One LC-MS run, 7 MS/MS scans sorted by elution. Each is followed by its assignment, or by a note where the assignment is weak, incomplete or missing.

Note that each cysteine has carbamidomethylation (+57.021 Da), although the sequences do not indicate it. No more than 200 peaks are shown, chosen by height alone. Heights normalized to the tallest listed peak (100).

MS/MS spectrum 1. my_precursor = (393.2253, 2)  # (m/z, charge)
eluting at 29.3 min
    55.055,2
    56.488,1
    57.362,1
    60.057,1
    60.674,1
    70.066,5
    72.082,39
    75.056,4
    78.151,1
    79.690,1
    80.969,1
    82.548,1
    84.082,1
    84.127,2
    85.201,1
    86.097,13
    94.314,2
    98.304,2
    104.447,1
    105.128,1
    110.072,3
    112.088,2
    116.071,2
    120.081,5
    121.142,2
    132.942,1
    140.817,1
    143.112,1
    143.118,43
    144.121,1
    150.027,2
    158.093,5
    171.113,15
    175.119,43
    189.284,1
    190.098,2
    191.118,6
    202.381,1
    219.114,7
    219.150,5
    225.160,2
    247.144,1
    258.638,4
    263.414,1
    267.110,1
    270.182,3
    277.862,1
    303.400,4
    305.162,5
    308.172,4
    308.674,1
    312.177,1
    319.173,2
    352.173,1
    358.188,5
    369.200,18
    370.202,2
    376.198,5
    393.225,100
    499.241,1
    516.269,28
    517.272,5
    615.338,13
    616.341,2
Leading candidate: GIVFGHR
Conf.: 0.98
PTMs: none; Precursor error: +2.1 ppm; Residues the ladder does not order: G1-I2
Peak labels: imm. V 72.082 | imm. L/I 86.097 | imm. H 110.072 | imm. R-NH3 112.088 | imm. F 120.081 | a(2) 143.118 | a(2) 13C 144.121 | y(1)-NH3 158.093 | b(2) 171.113 | y(1) 175.119 | internal VF-CO 219.150 | internal VF 247.144 | y(4) 2+ 258.638 | b(3) 270.182 | y(5) 2+ 308.172 | y(5) 2+ 13C 308.674 | y(2) 312.177 | y(3)-NH3 352.173 | y(3) 369.200 | y(3) 13C 370.202 | precursor 2+ 393.225 | y(4)-NH3 499.241 | y(4) 516.269 | y(4) 13C 517.272 | y(5) 615.338 | y(5) 13C 616.341

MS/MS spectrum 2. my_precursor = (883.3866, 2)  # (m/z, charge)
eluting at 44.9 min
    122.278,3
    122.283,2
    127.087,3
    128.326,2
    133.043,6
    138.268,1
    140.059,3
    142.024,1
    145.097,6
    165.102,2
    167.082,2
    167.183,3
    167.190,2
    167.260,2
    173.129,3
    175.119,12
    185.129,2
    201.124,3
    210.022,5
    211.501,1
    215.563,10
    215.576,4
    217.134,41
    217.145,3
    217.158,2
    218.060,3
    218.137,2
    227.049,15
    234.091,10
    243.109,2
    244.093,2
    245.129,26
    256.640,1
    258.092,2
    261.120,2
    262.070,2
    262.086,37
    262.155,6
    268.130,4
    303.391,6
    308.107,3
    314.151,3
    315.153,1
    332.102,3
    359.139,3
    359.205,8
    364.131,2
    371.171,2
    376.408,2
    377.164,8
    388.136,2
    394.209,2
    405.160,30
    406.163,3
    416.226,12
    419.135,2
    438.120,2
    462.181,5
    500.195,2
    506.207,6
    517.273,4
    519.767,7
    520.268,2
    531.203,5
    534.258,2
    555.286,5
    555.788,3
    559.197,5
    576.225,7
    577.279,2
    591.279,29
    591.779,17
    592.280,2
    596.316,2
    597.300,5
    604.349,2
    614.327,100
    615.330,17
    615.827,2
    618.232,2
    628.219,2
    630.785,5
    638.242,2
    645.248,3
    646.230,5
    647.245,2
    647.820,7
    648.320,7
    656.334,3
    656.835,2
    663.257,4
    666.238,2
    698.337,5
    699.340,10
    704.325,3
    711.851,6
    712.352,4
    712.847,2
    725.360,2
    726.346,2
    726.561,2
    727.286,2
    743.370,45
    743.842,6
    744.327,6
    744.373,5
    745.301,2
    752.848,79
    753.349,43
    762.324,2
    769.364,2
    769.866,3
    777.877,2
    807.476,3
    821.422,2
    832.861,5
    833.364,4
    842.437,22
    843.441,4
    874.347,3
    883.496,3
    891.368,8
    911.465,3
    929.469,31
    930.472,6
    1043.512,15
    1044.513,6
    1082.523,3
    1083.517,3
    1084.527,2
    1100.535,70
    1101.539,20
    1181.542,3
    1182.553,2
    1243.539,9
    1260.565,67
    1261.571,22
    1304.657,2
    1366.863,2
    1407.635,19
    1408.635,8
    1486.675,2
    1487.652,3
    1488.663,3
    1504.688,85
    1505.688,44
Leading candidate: TCPFCGNSVEPTGPSR
Conf.: 0.99
PTMs: only the fixed ones; Precursor error: +1.5 ppm; Residues the ladder does not order: none
Peak labels: imm. C(cam) 133.043 | y(1) 175.119 | internal PF-CO 217.134 | internal CG 218.060 | a(2) 234.091 | internal PF 245.129 | internal CP 258.092 | b(2) 262.086 | y(2) 262.155 | internal FC 308.107 | internal CGN 332.102 | b(3) 359.139 | y(3) 359.205 | internal CPF 405.160 | internal CPF 13C 406.163 | y(4) 416.226 | internal CGNS 419.135 | internal PFCG 462.181 | b(4) 506.207 | y(5) 517.273 | internal PFCGN 576.225 | y(6)-H2O 596.316 | y(6)-NH3 597.300 | y(6) 614.327 | y(6) 13C 615.330 | y(12) 2+ 630.785 | a(5) 638.242 | internal PFCGNS 663.257 | b(5) 666.238 | y(13) 2+ 704.325 | y(7)-H2O 725.360 | y(7)-NH3 726.346 | y(7) 743.370 | y(14)-H2O 2+ 743.842 | y(14)-NH3 2+ 744.327 | y(7) 13C 744.373 | y(14) 2+ 752.848 | y(14) 2+ 13C 753.349 | y(15) 2+ 832.861 | y(15) 2+ 13C 833.364 | y(8) 842.437 | y(8) 13C 843.441 | y(9)-H2O 911.465 | y(9) 929.469 | y(9) 13C 930.472 | y(10) 1043.512 | y(10) 13C 1044.513 | y(11)-H2O 1082.523 | y(11)-NH3 1083.517 | y(11)-NH3 13C 1084.527 | y(11) 1100.535 | y(11) 13C 1101.539 | y(12)-NH3 1243.539 | y(12) 1260.565 | y(12) 13C 1261.571 | y(13) 1407.635 | y(13) 13C 1408.635 | y(14)-H2O 1486.675 | y(14)-NH3 1487.652 | y(14)-NH3 13C 1488.663 | y(14) 1504.688 | y(14) 13C 1505.688

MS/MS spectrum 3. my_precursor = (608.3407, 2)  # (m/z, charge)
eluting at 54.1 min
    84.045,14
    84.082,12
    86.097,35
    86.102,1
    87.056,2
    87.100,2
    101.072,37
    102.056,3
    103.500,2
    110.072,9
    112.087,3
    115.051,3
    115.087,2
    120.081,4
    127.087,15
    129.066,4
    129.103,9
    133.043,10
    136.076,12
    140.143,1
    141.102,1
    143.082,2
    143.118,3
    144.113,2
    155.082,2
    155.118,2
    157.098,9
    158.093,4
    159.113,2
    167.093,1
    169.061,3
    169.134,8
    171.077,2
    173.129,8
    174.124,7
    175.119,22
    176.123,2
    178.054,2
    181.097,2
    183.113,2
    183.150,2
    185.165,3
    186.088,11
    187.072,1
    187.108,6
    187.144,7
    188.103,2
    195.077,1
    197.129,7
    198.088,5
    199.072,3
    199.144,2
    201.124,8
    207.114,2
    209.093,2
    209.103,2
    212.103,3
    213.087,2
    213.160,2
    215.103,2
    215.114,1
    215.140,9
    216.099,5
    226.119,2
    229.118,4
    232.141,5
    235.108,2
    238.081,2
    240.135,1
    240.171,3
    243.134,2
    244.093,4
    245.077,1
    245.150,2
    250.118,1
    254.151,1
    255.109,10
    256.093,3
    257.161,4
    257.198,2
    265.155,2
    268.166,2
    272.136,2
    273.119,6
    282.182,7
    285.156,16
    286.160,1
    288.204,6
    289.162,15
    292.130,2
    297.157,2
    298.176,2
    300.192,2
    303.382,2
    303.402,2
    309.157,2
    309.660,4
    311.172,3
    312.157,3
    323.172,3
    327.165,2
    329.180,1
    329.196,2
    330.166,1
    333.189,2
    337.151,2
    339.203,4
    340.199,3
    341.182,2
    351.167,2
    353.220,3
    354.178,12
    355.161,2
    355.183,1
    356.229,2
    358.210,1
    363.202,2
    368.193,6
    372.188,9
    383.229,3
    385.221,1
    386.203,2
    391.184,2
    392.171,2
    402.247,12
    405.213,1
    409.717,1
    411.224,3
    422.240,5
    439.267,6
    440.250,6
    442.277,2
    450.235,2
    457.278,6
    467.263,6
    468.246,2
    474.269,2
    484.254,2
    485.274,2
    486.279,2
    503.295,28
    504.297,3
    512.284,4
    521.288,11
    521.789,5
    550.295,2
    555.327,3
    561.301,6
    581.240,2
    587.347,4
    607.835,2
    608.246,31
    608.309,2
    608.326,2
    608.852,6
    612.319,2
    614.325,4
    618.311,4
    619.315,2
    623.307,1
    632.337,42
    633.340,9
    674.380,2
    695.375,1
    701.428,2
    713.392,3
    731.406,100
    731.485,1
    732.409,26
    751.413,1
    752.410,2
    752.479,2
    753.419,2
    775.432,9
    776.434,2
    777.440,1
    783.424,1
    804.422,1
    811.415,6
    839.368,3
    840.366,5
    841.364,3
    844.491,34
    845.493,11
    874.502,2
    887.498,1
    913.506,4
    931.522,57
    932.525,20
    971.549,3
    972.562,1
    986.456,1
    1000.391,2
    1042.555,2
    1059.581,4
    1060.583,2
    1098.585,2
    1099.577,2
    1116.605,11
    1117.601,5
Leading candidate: VGQSIVETIGGR
Conf.: 0.99
PTMs: none; Precursor error: +4.1 ppm; Residues the ladder does not order: none
Peak labels: imm. E-H2O 84.045 | imm. L/I 86.097 | internal GG-CO 87.056 | imm. L/I 13C 87.100 | imm. Q 101.072 | imm. E 102.056 | imm. R-NH3 112.087 | internal GG 115.051 | a(2) 129.103 | b(2) 157.098 | y(1)-NH3 158.093 | internal SI-CO 173.129 | y(1) 175.119 | y(1) 13C 176.123 | internal SI-H2O 183.113 | internal IV-CO 185.165 | internal GQ 186.088 | internal TI-CO 187.144 | internal QS-CO 188.103 | internal TI-H2O 197.129 | internal QS-H2O 198.088 | internal SI 201.124 | internal IV 213.160 | y(2)-NH3 215.114 | internal TI 215.140 | internal QS 216.099 | internal VE 229.118 | y(2) 232.141 | internal GQS-H2O 255.109 | a(3) 257.161 | y(3)-NH3 272.136 | internal GQS 273.119 | internal SIV-H2O 282.182 | b(3) 285.156 | b(3) 13C 286.160 | y(3) 289.162 | internal SIV 300.192 | internal VET-H2O 312.157 | internal VET 330.166 | b(4)-H2O 354.178 | b(4)-NH3 355.161 | b(4)-H2O 13C 355.183 | b(4) 372.188 | y(4)-NH3 385.221 | internal GQSI 386.203 | y(4) 402.247 | a(5) 457.278 | b(5)-H2O 467.263 | b(5)-NH3 468.246 | b(5) 485.274 | y(5) 503.295 | y(5) 13C 504.297 | y(10)-H2O 2+ 521.288 | y(10)-H2O 2+ 13C 521.789 | y(11)-NH3 2+ 550.295 | y(6)-H2O 614.325 | y(6) 632.337 | y(6) 13C 633.340 | b(7)-H2O 695.375 | y(7) 731.406 | y(7) 13C 732.409 | y(8) 844.491 | y(8) 13C 845.493 | y(9)-H2O 913.506 | y(9) 931.522 | y(9) 13C 932.525 | y(10)-NH3 1042.555 | y(10) 1059.581 | y(10) 13C 1060.583 | y(11)-H2O 1098.585 | y(11)-NH3 1099.577 | y(11) 1116.605 | y(11) 13C 1117.601

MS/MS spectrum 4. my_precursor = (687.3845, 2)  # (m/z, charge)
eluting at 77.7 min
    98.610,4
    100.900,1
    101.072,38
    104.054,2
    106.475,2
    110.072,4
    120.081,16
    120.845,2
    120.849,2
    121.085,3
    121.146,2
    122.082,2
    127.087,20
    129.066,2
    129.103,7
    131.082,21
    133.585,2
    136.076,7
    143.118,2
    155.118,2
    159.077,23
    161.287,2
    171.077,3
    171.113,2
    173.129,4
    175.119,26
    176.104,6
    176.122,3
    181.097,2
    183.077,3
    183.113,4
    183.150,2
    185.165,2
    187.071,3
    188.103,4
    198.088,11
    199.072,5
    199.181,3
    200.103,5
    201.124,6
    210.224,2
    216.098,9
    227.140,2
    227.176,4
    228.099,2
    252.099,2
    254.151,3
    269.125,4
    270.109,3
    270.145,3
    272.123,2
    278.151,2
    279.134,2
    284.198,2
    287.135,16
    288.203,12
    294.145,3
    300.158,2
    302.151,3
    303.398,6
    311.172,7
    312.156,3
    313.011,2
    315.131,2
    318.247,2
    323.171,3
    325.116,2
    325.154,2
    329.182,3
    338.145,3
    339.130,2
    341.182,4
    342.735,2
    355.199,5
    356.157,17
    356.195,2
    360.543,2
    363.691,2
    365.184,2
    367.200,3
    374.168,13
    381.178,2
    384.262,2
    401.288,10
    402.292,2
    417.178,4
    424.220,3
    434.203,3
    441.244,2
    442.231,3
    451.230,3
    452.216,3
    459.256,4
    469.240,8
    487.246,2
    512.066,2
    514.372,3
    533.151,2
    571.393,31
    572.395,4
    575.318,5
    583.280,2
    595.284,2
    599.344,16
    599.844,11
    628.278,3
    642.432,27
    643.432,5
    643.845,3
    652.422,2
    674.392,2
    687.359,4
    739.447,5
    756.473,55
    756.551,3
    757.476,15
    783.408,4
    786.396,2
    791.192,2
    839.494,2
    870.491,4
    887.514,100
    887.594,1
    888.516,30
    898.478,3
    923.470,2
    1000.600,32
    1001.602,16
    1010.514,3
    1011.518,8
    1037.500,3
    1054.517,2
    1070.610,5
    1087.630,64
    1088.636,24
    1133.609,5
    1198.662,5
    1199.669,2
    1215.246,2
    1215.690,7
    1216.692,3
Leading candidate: SAQSLMNAGLILR
Conf.: 0.50
Other candidates: SAQSLMNAGIIIR - 0.50
The I/L forms fit the peaks equally well.
Peak labels (best match): imm. Q 101.072 | imm. M 104.054 | internal AG 129.066 | a(2) 131.082 | internal GL-CO 143.118 | b(2) 159.077 | internal GL 171.113 | internal SL-CO 173.129 | y(1) 175.119 | y(1) 13C 176.122 | internal SL-H2O 183.113 | internal QS-CO 188.103 | internal QS-H2O 198.088 | internal LI-CO 199.181 | internal AQ 200.103 | internal SL 201.124 | internal QS 216.098 | internal LI 227.176 | b(3)-H2O 269.125 | b(3)-NH3 270.109 | internal GLI 284.198 | b(3) 287.135 | y(2) 288.203 | internal QSL-H2O 311.172 | internal QSL 329.182 | b(4)-H2O 356.157 | internal NAGL 356.195 | b(4) 374.168 | y(3)-NH3 384.262 | y(3) 401.288 | y(3) 13C 402.292 | b(5)-H2O 469.240 | y(4) 514.372 | y(5) 571.393 | y(5) 13C 572.395 | y(11)-H2O 2+ 599.344 | y(11)-H2O 2+ 13C 599.844 | y(6) 642.432 | y(6) 13C 643.432 | y(7)-NH3 739.447 | y(7) 756.473 | y(7) 13C 757.476 | y(8)-NH3 870.491 | y(8) 887.514 | y(8) 13C 888.516 | y(9) 1000.600 | y(9) 13C 1001.602 | y(10)-NH3 1070.610 | y(10) 1087.630 | y(10) 13C 1088.636 | y(11)-NH3 1198.662 | y(11)-NH3 13C 1199.669 | y(11) 1215.690 | y(11) 13C 1216.692

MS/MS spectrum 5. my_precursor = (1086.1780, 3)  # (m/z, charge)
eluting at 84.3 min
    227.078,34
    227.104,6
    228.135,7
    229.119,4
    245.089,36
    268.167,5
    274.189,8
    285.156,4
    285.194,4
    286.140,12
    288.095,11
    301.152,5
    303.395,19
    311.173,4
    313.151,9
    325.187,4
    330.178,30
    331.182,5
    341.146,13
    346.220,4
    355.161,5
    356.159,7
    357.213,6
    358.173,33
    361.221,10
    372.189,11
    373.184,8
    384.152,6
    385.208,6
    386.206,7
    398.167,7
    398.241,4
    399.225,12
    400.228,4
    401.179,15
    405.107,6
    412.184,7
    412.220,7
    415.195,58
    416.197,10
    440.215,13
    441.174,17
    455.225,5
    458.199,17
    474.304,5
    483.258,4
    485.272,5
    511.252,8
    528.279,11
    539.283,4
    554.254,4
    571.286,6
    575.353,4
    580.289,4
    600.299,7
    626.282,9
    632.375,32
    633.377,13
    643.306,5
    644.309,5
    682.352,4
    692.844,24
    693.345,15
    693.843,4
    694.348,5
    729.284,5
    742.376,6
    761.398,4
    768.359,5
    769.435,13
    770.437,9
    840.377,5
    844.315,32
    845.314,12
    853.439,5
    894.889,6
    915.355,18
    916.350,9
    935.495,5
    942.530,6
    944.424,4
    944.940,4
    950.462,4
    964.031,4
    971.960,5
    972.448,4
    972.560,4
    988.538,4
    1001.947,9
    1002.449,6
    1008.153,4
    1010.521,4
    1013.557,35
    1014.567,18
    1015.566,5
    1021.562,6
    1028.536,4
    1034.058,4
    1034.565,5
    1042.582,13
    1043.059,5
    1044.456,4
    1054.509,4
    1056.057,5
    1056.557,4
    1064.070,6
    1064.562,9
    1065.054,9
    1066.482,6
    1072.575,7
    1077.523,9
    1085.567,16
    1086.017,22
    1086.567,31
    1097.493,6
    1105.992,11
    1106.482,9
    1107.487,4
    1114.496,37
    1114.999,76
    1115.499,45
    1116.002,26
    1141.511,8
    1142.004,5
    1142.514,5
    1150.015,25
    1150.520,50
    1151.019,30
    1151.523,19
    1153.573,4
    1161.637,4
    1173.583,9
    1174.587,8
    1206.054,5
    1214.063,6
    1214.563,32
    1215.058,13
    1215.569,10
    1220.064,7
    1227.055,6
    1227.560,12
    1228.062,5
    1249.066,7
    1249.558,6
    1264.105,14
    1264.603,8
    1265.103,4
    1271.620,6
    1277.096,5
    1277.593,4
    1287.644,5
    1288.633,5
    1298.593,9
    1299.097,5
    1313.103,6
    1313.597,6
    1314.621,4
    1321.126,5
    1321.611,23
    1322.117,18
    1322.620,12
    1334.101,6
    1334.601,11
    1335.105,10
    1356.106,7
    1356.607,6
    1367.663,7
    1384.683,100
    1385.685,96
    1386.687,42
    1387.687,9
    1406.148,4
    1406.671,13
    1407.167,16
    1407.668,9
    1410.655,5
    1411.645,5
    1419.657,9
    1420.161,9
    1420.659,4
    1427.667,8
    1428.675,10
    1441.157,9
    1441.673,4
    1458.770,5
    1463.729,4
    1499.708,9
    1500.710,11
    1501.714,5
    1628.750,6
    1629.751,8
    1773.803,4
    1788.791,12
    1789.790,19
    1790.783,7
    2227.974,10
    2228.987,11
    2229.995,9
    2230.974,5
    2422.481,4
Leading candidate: MSNIGIDVKAPENVCEDPNCPFHGTLSVR
Conf.: 0.99
PTMs: only the fixed ones; Precursor error: +0.3 ppm; Residues the ladder does not order: M1-I4, G5-I6, D7-V8, P11-N13, C15-E16, P21-F22, V28-R29
Peak labels: y(2) 274.189 | internal NIG 285.156 | internal GID 286.140 | internal PEN 341.146 | y(3) 361.221 | internal SNIG 372.189 | internal GIDV 385.208 | internal NIGI 398.241 | internal IGID 399.225 | internal IGID 13C 400.228 | internal CED 405.107 | internal APEN 412.184 | internal PENV 440.215 | y(4) 474.304 | y(5) 575.353 | y(6) 632.375 | y(6) 13C 633.377 | y(12) 2+ 692.844 | y(12) 2+ 13C 693.345 | y(12) 2+ 13C2 693.843 | y(12) 2+ 13C3 694.348 | internal PENVCE 729.284 | y(7) 769.435 | y(7) 13C 770.437 | y(15) 2+ 894.889 | y(16) 2+ 944.424 | y(9) 1013.557 | y(9) 13C 1014.567 | y(9) 13C2 1015.566 | y(19)-NH3 2+ 1105.992 | y(19) 2+ 1114.496 | y(19) 2+ 13C 1114.999 | y(19) 2+ 13C2 1115.499 | y(19) 2+ 13C3 1116.002 | y(20)-NH3 2+ 1141.511 | y(20)-NH3 2+ 13C 1142.004 | y(20)-NH3 2+ 13C2 1142.514 | y(20) 2+ 1150.015 | y(20) 2+ 13C 1150.520 | y(20) 2+ 13C2 1151.019 | y(20) 2+ 13C3 1151.523 | y(10) 1173.583 | y(10) 13C 1174.587 | y(21) 2+ 1214.063 | y(11) 1287.644 | b(23) 2+ 1313.103 | b(23) 2+ 13C 1313.597 | y(23) 2+ 1321.126 | y(12)-NH3 1367.663 | y(12) 1384.683 | y(12) 13C 1385.685 | y(12) 13C2 1386.687 | y(12) 13C3 1387.687 | y(25) 2+ 1406.148 | y(13) 1499.708 | y(13) 13C 1500.710 | y(13) 13C2 1501.714 | y(15) 1788.791 | y(15) 13C 1789.790 | y(15) 13C2 1790.783 | y(19) 2227.974 | y(19) 13C 2228.987 | y(19) 13C2 2229.995

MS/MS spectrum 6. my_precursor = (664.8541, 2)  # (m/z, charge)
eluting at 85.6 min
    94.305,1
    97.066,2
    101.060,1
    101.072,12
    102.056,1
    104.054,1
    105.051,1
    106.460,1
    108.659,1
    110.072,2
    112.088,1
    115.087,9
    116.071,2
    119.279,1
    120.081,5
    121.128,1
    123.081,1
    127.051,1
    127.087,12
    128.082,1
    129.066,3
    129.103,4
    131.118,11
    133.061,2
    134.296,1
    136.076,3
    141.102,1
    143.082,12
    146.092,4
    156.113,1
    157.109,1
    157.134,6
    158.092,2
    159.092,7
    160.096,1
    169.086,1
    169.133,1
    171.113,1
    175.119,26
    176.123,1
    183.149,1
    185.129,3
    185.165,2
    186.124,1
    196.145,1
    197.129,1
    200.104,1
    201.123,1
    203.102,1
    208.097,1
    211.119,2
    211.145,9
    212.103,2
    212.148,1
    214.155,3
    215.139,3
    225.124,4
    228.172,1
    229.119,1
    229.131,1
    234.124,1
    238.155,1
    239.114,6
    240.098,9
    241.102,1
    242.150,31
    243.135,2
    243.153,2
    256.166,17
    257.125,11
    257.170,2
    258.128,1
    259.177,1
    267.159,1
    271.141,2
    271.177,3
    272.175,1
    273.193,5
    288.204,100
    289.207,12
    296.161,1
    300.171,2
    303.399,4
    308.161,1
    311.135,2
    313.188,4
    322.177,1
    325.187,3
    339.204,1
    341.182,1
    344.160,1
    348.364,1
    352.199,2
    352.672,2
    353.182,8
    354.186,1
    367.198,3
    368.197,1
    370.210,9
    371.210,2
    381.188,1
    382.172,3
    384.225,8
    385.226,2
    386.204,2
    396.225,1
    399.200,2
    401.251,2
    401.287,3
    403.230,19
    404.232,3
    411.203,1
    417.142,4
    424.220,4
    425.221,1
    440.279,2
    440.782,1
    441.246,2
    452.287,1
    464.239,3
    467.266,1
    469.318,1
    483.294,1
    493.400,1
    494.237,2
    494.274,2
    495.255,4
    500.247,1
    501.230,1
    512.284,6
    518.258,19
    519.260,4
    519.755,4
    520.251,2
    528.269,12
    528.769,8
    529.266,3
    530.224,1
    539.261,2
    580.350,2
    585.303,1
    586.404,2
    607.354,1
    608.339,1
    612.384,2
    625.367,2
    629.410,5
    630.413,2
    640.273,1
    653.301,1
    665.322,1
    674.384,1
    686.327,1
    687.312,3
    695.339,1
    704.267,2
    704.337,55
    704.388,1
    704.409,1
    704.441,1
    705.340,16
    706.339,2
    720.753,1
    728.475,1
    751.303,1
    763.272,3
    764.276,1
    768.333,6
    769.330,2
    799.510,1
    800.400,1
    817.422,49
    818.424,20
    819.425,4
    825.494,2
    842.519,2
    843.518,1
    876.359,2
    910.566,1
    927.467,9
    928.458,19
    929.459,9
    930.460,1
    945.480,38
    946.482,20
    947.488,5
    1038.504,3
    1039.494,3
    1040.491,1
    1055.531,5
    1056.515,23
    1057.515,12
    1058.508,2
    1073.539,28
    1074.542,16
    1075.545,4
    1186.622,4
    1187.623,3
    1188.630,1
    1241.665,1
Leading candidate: AAIQQLWDDIR
Conf.: 0.99
PTMs: none; Precursor error: +3.9 ppm; Residues the ladder does not order: none
Peak labels: imm. Q 101.072 | imm. R-NH3 112.088 | a(2) 115.087 | b(2) 143.082 | y(1)-H2O 157.109 | internal AI-CO 157.134 | y(1)-NH3 158.092 | imm. W 159.092 | imm. W 13C 160.096 | y(1) 175.119 | y(1) 13C 176.123 | internal AI 185.129 | internal DI-CO 201.123 | internal IQ-CO 214.155 | a(3) 228.172 | internal DI 229.119 | internal QQ-CO 229.131 | b(3)-H2O 238.155 | internal IQ 242.150 | internal IQ 13C 243.153 | b(3) 256.166 | internal QQ 257.125 | b(3) 13C 257.170 | internal QQ 13C 258.128 | y(2)-NH3 271.177 | internal LW-CO 272.175 | y(2) 288.204 | y(2) 13C 289.207 | internal LW 300.171 | internal AIQ 313.188 | y(5)-NH3 2+ 344.160 | y(5) 2+ 352.672 | b(4)-NH3 367.198 | internal IQQ 370.210 | internal IQQ 13C 371.210 | b(4) 384.225 | b(4) 13C 385.226 | y(3)-NH3 386.204 | y(3) 403.230 | y(3) 13C 404.232 | internal WDD 417.142 | internal AIQQ 441.246 | y(7)-H2O 2+ 464.239 | internal IQQL 483.294 | b(5)-H2O 494.274 | b(5)-NH3 495.255 | y(4)-H2O 500.247 | y(4)-NH3 501.230 | b(5) 512.284 | y(4) 518.258 | y(4) 13C 519.260 | y(8)-H2O 2+ 528.269 | y(8)-H2O 2+ 13C 528.769 | y(8)-H2O 2+ 13C2 529.266 | internal LWDD 530.224 | y(9)-NH3 2+ 585.303 | b(6)-H2O 607.354 | b(6)-NH3 608.339 | b(6) 625.367 | y(5)-H2O 686.327 | y(5)-NH3 687.312 | y(5) 704.337 | y(6)-NH3 800.400 | y(6) 817.422 | y(6) 13C 818.424 | y(6) 13C2 819.425 | y(7)-H2O 927.467 | y(7)-NH3 928.458 | y(7)-NH3 13C 929.459 | y(7)-NH3 13C2 930.460 | y(7) 945.480 | y(7) 13C 946.482 | y(7) 13C2 947.488 | y(8)-H2O 1055.531 | y(8)-NH3 1056.515 | y(8)-NH3 13C 1057.515 | y(8) 1073.539 | y(8) 13C 1074.542 | y(8) 13C2 1075.545 | y(9) 1186.622 | y(9) 13C 1187.623 | y(9) 13C2 1188.630

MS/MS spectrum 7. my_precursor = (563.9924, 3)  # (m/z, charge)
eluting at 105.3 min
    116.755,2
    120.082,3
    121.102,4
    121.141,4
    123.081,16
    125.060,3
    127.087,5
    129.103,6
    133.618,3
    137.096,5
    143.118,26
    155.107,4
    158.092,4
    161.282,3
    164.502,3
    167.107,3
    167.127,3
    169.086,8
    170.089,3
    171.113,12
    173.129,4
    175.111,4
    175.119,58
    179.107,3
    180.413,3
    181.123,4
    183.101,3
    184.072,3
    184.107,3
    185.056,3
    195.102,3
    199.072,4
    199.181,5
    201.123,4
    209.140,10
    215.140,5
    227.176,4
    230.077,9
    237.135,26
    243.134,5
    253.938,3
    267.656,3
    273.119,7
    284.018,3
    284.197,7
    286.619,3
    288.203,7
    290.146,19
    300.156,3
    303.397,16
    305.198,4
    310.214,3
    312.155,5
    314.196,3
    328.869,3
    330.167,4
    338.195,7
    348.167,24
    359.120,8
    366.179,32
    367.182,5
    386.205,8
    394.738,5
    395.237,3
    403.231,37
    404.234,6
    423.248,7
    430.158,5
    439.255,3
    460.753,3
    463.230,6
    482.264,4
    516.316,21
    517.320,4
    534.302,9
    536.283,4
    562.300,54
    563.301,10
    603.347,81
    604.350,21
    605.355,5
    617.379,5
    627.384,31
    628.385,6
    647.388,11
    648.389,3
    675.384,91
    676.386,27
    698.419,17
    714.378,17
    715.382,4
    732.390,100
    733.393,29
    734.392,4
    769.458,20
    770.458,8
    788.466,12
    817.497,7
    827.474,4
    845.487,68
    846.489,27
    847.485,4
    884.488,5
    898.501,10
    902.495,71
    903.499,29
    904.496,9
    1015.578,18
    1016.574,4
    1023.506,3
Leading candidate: HVEPVLLGIESIIDR
Conf.: 0.99
PTMs: none; Precursor error: +5.5 ppm; Residues the ladder does not order: H1-V2
Peak labels: internal LG-CO 143.118 | y(1)-NH3 158.092 | internal LG 171.113 | internal SI-CO 173.129 | y(1) 175.119 | internal LL-CO 199.181 | internal SI 201.123 | a(2) 209.140 | internal IE-CO 215.140 | internal LL 227.176 | b(2) 237.135 | internal IE 243.134 | y(2)-NH3 273.119 | internal LLG 284.197 | y(2) 290.146 | internal GIE 300.156 | internal PVL 310.214 | internal IES-H2O 312.155 | internal IES 330.167 | b(6) 2+ 338.195 | b(3)-H2O 348.167 | b(3) 366.179 | b(3) 13C 367.182 | y(3)-NH3 386.205 | b(7) 2+ 394.738 | b(7) 2+ 13C 395.237 | y(3) 403.231 | y(3) 13C 404.234 | b(8) 2+ 423.248 | internal EPVL 439.255 | b(4) 463.230 | y(4) 516.316 | y(4) 13C 517.320 | a(5) 534.302 | b(5) 562.300 | b(5) 13C 563.301 | y(5) 603.347 | y(5) 13C 604.350 | y(5) 13C2 605.355 | a(6) 647.388 | a(6) 13C 648.389 | b(6) 675.384 | b(6) 13C 676.386 | y(6)-H2O 714.378 | y(6)-H2O 13C 715.382 | y(6) 732.390 | y(6) 13C 733.393 | y(6) 13C2 734.392 | b(7) 788.466 | a(8) 817.497 | b(8)-H2O 827.474 | b(8) 845.487 | b(8) 13C 846.489 | b(8) 13C2 847.485 | y(8)-H2O 884.488 | y(8) 902.495 | y(8) 13C 903.499 | y(8) 13C2 904.496 | y(9) 1015.578 | y(9) 13C 1016.574

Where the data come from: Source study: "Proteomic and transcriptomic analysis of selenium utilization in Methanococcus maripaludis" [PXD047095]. The analysed material came from Methanococcus maripaludis. Cell pellets lysed in urea/thiourea, reduced with DTT, alkylated with iodoacetamide, trypsin digested, ZipTip C18 desalted; nanoLC on Acclaim PepMap C18 with label-free DDA on a Q Exactive HF via NanoMate. The sample: strain: JJ (DSM 2067); genome: CP026606; material: cells; medium: McSe medium. Enzyme: trypsin. Fragmentation technique: HCD.